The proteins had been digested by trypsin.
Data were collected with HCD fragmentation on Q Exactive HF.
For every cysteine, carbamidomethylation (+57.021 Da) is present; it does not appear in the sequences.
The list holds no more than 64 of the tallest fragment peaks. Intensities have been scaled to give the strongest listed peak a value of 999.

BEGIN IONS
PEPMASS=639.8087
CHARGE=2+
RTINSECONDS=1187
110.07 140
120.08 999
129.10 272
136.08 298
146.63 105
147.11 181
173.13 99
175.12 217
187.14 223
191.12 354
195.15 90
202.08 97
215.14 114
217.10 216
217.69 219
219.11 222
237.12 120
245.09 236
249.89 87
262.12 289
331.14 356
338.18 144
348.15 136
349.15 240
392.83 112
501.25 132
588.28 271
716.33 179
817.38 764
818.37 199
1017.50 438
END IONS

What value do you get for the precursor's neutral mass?
1277.603 Da; that is (m/z − 1.00728) times 2.

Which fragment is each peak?
175.12 = y_1 | 338.18 = y_2 | 501.25 = y_3 | 588.28 = y_4 | 716.33 = y_5 | 817.38 = y_6 | 1017.50 = y_8 | 262.12 = b_2 | 349.15 = b_3 | 245.09 = b_2-NH3 | 331.14 = b_3-H2O | 187.14 = internal IT-CO | 202.08 = internal NS | 215.14 = internal IT | 120.08 = imm. F | 136.08 = imm. Y

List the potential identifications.
FNSITQSYYR - 99%

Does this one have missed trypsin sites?
Missed cleavages: none.

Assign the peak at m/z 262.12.
The ion at m/z 262.12 is b_2, corresponding to the first 2 residues (FN), charge 1+.

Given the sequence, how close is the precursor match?
The m/z calculates to 639.8093, so the error is -0.9 ppm.